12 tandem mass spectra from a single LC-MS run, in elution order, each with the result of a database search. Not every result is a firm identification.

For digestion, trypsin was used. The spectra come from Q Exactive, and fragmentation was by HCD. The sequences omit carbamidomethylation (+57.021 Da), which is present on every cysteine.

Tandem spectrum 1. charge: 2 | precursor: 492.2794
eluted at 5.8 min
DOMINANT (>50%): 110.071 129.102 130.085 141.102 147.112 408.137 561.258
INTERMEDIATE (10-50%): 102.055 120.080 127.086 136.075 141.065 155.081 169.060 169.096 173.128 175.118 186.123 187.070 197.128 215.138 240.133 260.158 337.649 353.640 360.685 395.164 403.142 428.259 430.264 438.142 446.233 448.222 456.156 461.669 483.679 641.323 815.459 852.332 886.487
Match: unknown

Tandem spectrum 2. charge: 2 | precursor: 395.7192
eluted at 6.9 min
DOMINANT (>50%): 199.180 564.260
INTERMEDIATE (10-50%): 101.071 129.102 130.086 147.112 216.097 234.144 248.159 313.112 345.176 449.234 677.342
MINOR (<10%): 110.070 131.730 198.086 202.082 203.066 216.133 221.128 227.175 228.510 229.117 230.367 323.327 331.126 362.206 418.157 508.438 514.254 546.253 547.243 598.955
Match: IIDSQSK (confidence 99%)
Monoisotopic mass: 789.4232 Da | Precursor mass error: +0.8 ppm
Marked peaks: 199.180 -> a2+ | 564.260 -> y5+ | 449.234 -> y4+ | 234.144 -> y2+ | 129.102 -> y1-H2O+ | 147.112 -> y1+ | 677.342 -> y6+ | 130.086 -> y1-NH3+ | 101.071 -> imm. Q | 345.176 -> y3-NH3+ | 216.097 -> int. SQ | 313.112 -> int. DSQ-H2O | 227.175 -> b2+ | 216.133 -> y2-H2O+ | 203.066 -> int. DS | 418.157 -> int. DSQS | 229.117 -> int. ID | 331.126 -> int. DSQ | 546.253 -> y5-H2O+ | 362.206 -> y3+ | 198.086 -> int. SQ-H2O

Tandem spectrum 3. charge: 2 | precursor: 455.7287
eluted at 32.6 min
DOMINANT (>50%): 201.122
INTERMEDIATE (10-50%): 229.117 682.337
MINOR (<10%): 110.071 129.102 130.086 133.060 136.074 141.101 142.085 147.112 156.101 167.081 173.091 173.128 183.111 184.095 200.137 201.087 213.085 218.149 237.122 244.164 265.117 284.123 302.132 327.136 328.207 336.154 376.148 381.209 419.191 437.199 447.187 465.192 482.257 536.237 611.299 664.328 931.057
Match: DIAETYAK (confidence 98%)
Monoisotopic mass: 909.4444 Da | Precursor mass error: -1.7 ppm
Marked peaks: 201.122 -> a2+ | 682.337 -> y6+ | 229.117 -> b2+ | 218.149 -> y2+ | 482.257 -> y4+ | 129.102 -> y1-H2O+ | 147.112 -> y1+ | 302.132 -> int. AET | 381.209 -> y3+ | 201.087 -> int. AE | 136.074 -> imm. Y | 284.123 -> int. AET-H2O | 265.117 -> int. TY | 237.122 -> int. TY-CO | 611.299 -> y5+ | 130.086 -> y1-NH3+ | 200.137 -> y2-H2O+ | 465.192 -> int. AETY | 173.091 -> int. AE-CO | 336.154 -> int. TYA | 664.328 -> y6-H2O+

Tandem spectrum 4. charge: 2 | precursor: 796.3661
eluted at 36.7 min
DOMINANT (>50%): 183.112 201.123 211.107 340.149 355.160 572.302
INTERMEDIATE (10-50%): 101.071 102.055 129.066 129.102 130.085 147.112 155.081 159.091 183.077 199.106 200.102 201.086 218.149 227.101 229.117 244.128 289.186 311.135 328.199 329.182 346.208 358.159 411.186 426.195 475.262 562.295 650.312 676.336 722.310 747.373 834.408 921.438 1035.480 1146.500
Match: none found

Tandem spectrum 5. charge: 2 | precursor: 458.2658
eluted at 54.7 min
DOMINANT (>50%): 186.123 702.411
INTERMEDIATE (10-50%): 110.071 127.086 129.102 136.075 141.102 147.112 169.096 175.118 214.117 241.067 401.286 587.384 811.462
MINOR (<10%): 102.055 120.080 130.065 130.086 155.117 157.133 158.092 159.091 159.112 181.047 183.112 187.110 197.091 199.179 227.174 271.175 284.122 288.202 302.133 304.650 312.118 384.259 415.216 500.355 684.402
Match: NVDSVLLR (confidence 75%)
Marked peaks: 186.123 -> a2+ | 702.411 -> y6+ | 175.118 -> y1+ | 587.384 -> y5+ | 401.286 -> y3+ | 214.117 -> b2+ | 199.179 -> int. LL-CO | 302.133 -> int. VDS | 288.202 -> y2+ | 284.122 -> int. VDS-H2O | 271.175 -> y2-NH3+ | 415.216 -> int. DSVL | 500.355 -> y4+ | 684.402 -> y6-H2O+ | 197.091 -> b2-NH3+ | 384.259 -> y3-NH3+ | 227.174 -> int. LL | 312.118 -> b3-NH3+ | 158.092 -> y1-NH3+

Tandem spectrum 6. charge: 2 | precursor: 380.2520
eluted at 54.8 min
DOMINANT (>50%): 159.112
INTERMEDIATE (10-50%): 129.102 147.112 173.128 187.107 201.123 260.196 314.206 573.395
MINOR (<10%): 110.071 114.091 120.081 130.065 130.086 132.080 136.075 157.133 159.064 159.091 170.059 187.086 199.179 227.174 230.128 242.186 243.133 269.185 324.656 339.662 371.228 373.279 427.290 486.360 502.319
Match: SVSILIK (confidence 85%)
Monoisotopic mass: 758.4902 Da | Precursor mass error: -1.0 ppm
Marked peaks: 159.112 -> a2+ | 314.206 -> int. SIL | 201.123 -> int. SI | 573.395 -> y5+ | 147.112 -> y1+ | 260.196 -> y2+ | 173.128 -> int. SI-CO | 187.107 -> b2+ | 129.102 -> y1-H2O+ | 130.086 -> y1-NH3+ | 373.279 -> y3+ | 199.179 -> int. IL-CO | 227.174 -> int. IL | 242.186 -> y2-H2O+ | 486.360 -> y4+ | 427.290 -> int. SILI

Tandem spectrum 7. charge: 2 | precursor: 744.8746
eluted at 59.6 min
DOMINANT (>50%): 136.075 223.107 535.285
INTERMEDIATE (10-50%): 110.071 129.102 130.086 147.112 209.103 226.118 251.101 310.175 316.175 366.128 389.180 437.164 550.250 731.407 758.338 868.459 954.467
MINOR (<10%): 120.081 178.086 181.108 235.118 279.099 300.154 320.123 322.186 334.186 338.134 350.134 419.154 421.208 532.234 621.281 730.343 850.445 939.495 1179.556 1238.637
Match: no confident match

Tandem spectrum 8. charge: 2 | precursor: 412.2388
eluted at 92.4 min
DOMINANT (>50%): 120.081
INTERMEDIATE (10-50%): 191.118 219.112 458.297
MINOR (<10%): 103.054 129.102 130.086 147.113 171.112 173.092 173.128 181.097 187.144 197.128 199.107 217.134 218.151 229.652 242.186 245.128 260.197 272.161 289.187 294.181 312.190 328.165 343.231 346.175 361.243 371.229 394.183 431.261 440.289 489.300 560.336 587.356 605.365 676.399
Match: FAIPTFK (confidence 40%)
Marked peaks: 120.081 -> imm. F | 191.118 -> a2+ | 219.112 -> b2+ | 147.113 -> y1+ | 605.365 -> y5+ | 129.102 -> y1-H2O+ | 181.097 -> int. PT-H2O | 130.086 -> y1-NH3+ | 676.399 -> y6+ | 294.181 -> y2+ | 199.107 -> int. PT | 346.175 -> int. PTF | 328.165 -> int. PTF-H2O | 587.356 -> y5-H2O+ | 171.112 -> int. PT-CO | 312.190 -> int. IPT

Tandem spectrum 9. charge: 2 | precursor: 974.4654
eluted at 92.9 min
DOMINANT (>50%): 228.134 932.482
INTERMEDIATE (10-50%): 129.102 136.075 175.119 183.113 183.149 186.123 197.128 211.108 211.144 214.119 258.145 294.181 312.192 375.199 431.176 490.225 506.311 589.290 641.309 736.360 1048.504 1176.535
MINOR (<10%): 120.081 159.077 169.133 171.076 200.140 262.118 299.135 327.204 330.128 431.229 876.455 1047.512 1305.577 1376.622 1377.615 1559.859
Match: none found

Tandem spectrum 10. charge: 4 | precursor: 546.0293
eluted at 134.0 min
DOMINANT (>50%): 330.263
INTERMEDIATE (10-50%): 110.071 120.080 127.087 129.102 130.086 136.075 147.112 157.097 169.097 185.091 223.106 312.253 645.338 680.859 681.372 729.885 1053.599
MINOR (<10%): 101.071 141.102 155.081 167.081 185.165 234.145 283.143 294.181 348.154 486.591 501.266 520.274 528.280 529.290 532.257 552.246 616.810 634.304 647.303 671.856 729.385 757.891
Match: no peptide assigned

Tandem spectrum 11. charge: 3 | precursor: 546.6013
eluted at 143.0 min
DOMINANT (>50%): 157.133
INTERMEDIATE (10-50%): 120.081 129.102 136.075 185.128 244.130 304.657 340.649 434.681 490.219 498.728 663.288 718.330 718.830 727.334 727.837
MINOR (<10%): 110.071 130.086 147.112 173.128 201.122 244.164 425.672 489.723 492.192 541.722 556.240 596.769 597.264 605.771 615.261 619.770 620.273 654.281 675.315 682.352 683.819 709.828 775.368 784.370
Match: none found

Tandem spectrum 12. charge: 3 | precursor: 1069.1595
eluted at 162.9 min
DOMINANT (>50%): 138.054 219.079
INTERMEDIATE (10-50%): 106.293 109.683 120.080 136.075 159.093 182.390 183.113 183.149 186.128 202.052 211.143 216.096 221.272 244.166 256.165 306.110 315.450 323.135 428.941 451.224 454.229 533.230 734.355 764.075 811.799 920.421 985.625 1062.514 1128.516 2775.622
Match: AM(ox)SQVTEFTAPLQDWINEHAWGSTWQR (confidence 90%)
Monoisotopic mass: 3204.4723 Da | Precursor mass error: -4.9 ppm
Marked peaks: 219.079 -> b2+ | 120.080 -> imm. F | 920.421 -> y7+ | 734.355 -> y6+ | 454.229 -> int. PLQD | 1062.514 -> y17++ | 533.230 -> b5+ | 1128.516 -> y9+ | 306.110 -> b3+ | 159.093 -> imm. W